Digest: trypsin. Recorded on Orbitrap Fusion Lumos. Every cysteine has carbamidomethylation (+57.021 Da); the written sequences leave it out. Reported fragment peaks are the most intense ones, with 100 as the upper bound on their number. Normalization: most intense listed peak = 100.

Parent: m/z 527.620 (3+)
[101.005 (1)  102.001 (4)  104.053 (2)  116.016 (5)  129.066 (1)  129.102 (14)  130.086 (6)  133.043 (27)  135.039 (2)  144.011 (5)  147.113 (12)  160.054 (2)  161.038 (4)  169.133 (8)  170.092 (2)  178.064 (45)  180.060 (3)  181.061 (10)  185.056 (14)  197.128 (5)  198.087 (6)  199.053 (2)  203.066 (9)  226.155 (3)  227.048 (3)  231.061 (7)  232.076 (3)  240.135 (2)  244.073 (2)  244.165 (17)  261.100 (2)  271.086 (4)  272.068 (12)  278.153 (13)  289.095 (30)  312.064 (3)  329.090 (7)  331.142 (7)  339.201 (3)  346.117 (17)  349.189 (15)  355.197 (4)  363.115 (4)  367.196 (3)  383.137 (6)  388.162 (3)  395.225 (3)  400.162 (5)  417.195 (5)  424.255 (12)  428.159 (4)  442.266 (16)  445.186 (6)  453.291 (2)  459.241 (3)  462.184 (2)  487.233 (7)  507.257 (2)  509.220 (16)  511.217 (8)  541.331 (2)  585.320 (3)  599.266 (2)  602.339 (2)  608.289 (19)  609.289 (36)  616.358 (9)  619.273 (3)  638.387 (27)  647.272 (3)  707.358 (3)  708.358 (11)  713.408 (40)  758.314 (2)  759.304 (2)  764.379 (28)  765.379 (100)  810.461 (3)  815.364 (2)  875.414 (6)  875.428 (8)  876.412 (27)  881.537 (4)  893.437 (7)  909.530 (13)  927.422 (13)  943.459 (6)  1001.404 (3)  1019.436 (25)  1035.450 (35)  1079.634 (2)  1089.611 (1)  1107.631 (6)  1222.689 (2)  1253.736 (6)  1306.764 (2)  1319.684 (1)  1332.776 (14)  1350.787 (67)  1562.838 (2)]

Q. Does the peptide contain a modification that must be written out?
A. Negative.

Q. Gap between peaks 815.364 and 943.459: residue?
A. Gap: 128.095 | Match: lysine (K) | Residue mass: 128.095

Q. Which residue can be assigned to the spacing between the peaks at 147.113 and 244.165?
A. The residue matching the gap of 97.052 is proline (P), residue mass 97.053.

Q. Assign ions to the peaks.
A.
147.11: y1
244.17: y2
442.27: y4
541.33: y5
638.39: y6
1253.74: y11
1350.79: y12
231.06: b2
647.27: b5
815.36: b7
943.46: b8
129.10: y1-18
130.09: y1-17
226.16: y2-18
424.26: y4-18
1332.78: y12-18
1319.68: b12-18
203.07: a2
395.23: internal PVPT
453.29: internal RPAK
713.41: internal PYRPAK

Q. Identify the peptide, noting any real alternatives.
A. DDPYRPAKPVPTPK (99%)

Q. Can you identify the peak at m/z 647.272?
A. For m/z 647.272, the assignment is b5: the first 5 residues (DDPYR), charge 1+.

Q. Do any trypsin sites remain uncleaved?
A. No, none.